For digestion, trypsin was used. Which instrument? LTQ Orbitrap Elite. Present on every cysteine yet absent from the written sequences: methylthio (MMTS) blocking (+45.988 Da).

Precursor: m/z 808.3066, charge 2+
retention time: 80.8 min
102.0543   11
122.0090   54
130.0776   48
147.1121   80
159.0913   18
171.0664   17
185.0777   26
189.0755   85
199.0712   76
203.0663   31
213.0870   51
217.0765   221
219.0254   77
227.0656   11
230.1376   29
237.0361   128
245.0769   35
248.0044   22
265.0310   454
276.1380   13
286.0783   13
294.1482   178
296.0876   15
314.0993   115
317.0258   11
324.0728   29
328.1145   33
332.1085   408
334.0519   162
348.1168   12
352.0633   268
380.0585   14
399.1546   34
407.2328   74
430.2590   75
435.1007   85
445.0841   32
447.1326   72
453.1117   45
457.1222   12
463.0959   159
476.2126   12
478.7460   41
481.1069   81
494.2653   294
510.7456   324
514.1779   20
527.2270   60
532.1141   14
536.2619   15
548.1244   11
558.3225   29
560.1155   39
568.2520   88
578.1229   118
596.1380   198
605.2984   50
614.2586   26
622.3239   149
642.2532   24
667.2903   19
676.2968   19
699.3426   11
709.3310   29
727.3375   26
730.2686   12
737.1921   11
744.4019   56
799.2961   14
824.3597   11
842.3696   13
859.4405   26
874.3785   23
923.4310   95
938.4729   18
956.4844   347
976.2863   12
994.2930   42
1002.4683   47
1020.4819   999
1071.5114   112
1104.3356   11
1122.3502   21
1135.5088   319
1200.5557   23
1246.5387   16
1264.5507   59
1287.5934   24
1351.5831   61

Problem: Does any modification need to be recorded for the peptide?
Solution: Affirmative: oxidation on M12.

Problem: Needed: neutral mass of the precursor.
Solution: First m/z − 1.00728, then × 2: 1614.599 Da.

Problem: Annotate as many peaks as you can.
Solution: 102.0543: immonium E, 122.0090: a1, 147.1121: y1, 159.0913: immonium W, 203.0663: internal DS, 213.0870: internal DP, 227.0656: internal ED-H2O, 237.0361: a2, 245.0769: internal ED, 265.0310: b2, 276.1380: y2-H2O, 294.1482: y2, 314.0993: internal DSE-H2O, 328.1145: internal DPD, 332.1085: internal DSE, 334.0519: b3-H2O, 352.0633: b3, 407.2328: y3, 447.1326: internal DSED, 453.1117: a4, 463.0959: b4-H2O, 478.7460: y8-CH4SO^2+, 481.1069: b4, 494.2653: y4, 510.7456: y8^2+, 527.2270: internal PDWQ, 558.3225: y5-CH4SO, 578.1229: b5-H2O, 596.1380: b5, 605.2984: y5-NH3, 614.2586: internal PDWQS, 622.3239: y5, 667.2903: y11-H2O^2+, 676.2968: y11^2+, 727.3375: internal PDWQSL, 744.4019: y6-CH4SO, 799.2961: parent-H2O^2+, 923.4310: y7, 956.4844: y8-CH4SO, 976.2863: b8-H2O, 994.2930: b8, 1002.4683: y8-H2O, 1020.4819: y8, 1071.5114: y9-CH4SO, 1104.3356: b9-H2O, 1122.3502: b9, 1135.5088: y9, 1200.5557: y10-CH4SO, 1246.5387: y10-H2O, 1264.5507: y10, 1287.5934: y11-CH4SO, 1351.5831: y11

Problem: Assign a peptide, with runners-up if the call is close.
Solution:
* CDSEDPDWQSLM[+15.9949]K, 99%

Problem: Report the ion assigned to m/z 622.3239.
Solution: mz=622.3239; ion=y5; description=the last 5 residues (QSLMK), charge 1+

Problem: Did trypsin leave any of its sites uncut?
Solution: No missed cleavages.

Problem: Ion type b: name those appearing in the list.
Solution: b2, b3, b4, b5, b8 and b9.